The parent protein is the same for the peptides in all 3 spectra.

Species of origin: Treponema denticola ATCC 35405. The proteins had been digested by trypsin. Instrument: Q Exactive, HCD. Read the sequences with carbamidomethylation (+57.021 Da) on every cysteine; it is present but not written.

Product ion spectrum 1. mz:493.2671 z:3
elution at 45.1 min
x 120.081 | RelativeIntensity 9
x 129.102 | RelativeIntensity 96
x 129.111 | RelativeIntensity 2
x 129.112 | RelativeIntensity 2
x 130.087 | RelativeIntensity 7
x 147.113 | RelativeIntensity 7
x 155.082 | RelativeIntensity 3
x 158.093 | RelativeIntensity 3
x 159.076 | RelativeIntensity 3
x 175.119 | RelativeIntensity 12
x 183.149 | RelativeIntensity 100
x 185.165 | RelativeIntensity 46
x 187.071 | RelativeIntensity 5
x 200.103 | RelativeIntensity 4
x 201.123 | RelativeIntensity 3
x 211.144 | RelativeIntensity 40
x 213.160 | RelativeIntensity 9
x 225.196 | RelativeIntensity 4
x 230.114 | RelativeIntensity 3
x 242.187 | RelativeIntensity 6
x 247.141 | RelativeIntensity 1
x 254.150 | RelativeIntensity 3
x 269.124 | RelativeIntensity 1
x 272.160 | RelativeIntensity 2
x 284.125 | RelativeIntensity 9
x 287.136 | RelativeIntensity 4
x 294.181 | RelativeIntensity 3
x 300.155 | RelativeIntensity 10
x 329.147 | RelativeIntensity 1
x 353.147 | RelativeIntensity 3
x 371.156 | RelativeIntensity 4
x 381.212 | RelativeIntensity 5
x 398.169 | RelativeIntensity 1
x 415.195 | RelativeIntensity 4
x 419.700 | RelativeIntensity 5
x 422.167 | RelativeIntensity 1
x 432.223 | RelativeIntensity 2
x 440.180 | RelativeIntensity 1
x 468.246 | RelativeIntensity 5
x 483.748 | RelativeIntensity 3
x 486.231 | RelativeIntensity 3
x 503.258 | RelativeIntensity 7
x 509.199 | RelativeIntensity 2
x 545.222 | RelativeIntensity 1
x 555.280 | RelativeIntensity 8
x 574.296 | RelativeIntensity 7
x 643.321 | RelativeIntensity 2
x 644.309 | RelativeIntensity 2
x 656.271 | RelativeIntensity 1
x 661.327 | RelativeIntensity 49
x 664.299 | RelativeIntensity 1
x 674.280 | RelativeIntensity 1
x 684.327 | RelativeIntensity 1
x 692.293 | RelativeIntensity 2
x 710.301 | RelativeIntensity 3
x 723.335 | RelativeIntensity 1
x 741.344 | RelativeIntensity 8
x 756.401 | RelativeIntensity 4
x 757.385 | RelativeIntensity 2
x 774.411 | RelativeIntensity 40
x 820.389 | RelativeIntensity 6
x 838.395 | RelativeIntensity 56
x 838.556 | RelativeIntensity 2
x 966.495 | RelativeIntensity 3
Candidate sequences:
1. VIADLKPGESSSFK [0.99]
Peak assignments:
120.081	Imm-F
129.102	y1-H2O
130.087	y1-NH3
147.113	y1
185.165	a2
213.160	b2
284.125	internal PGE
294.181	y2
300.155	internal IAD
371.156	internal PGES
381.212	y3
419.700	y8 2+
468.246	y4
483.748	y9 2+
545.222	internal PGESSS
555.280	y5
684.327	y6
723.335	y7-H2O
741.344	y7
820.389	y8-H2O
838.395	y8
966.495	y9

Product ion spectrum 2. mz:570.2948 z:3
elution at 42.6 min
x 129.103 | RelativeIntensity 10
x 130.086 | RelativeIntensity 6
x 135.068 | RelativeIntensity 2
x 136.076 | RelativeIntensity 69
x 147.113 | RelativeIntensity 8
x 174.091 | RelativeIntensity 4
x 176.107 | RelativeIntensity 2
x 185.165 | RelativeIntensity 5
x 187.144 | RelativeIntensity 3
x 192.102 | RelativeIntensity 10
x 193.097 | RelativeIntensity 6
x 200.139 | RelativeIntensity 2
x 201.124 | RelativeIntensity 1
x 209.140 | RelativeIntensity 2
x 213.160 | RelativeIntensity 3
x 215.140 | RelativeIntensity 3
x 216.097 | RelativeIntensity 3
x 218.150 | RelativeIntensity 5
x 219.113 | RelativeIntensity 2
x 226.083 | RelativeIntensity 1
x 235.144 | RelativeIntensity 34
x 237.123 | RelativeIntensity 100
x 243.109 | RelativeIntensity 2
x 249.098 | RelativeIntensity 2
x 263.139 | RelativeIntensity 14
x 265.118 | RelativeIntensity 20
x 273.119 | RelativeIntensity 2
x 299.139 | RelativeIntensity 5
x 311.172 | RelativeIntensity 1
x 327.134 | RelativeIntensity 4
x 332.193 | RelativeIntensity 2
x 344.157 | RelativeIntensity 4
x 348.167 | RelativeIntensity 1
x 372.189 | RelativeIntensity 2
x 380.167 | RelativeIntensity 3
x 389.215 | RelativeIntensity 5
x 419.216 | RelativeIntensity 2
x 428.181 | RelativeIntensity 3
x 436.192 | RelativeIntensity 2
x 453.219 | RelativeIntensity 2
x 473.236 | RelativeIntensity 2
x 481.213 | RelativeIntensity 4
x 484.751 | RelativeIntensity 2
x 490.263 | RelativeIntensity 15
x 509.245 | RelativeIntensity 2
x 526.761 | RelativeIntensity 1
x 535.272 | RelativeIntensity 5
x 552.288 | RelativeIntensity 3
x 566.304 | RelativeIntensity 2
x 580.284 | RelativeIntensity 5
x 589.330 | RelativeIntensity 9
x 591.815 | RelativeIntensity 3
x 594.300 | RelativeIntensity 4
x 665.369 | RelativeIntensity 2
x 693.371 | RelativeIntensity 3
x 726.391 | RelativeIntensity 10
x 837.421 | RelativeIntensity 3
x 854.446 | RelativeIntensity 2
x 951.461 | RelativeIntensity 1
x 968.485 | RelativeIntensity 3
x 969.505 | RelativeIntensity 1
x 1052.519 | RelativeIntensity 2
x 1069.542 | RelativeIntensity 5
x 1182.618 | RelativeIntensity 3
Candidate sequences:
1. TYYVLTNQHVTGNAK [0.99]
Peak assignments:
129.103	y1-H2O
130.086	y1-NH3
136.076	Imm-Y
147.113	y1
185.165	internal VL-CO
187.144	internal LT-CO
200.139	y2-H2O
201.124	y2-NH3
213.160	internal VL
215.140	internal LT
216.097	internal TN
218.150	y2
235.144	internal YV-CO
237.123	a2
243.109	internal NQ
263.139	internal YV
265.118	b2
273.119	internal TGN
299.139	internal YY-CO
327.134	internal YY
332.193	y3
344.157	internal TNQ
372.189	y4-NH3
380.167	internal NQH
389.215	y4
419.216	y8-NH3 2+
428.181	b3
473.236	y5-NH3
481.213	internal TNQH
484.751	y9 2+
490.263	y5
509.245	b4-H2O
526.761	y10-NH3 2+
535.272	y10 2+
589.330	y6
591.815	y11 2+
726.391	y7
837.421	b7-H2O
854.446	y8
951.461	y9-NH3
968.485	y9
1052.519	y10-NH3
1069.542	y10
1182.618	y11

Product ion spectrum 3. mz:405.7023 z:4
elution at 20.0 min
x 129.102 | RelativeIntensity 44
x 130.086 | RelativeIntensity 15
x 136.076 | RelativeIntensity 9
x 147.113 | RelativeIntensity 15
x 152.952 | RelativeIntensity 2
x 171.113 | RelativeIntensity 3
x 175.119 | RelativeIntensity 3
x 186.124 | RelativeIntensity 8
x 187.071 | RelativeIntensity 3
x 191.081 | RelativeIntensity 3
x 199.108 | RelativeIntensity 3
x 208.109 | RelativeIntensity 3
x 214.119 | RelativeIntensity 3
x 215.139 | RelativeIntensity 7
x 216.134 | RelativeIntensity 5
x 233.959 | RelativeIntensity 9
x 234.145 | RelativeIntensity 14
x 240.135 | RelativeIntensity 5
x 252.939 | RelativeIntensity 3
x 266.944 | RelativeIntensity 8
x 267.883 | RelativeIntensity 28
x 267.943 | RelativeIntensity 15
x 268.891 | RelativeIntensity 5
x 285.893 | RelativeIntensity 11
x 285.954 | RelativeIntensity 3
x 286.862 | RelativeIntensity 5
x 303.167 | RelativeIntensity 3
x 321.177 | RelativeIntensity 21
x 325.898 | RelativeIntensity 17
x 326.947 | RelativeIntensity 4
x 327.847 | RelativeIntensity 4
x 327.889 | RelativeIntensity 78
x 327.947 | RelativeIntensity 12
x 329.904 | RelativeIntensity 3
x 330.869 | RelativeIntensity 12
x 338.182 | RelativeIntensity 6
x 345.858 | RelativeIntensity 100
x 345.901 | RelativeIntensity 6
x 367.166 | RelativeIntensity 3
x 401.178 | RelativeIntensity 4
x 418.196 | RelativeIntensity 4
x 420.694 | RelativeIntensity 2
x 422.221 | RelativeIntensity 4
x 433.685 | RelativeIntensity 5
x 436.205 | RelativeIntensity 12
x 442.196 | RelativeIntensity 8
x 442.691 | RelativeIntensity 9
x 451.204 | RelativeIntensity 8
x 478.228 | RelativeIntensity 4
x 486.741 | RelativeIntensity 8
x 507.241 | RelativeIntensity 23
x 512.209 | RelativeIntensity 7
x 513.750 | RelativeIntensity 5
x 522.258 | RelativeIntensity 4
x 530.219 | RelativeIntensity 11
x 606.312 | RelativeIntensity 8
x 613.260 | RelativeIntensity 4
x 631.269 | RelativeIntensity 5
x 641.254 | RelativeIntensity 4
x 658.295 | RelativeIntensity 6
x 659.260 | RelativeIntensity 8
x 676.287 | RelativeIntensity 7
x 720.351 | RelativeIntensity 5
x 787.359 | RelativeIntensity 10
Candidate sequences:
1. IEERDEKNVADSSK [0.99]
Peak assignments:
129.102	y1-H2O
130.086	y1-NH3
147.113	y1
215.139	a2
216.134	y2-H2O
234.145	y2
303.167	y3-H2O
321.177	y3
418.196	y4-H2O
436.205	y4
507.241	y5
606.312	y6
720.351	y7

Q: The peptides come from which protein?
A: Trypsin domain/PDZ domain protein (TDE_2300, Q73KB9).

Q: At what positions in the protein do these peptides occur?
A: TYYVLTNQHVTGNAK (130-144), VIADLKPGESSSFK (361-374), IEERDEKNVADSSK (388-401).

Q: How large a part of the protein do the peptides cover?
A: Residues covered: 43; residues in the protein: 493; coverage: 9%.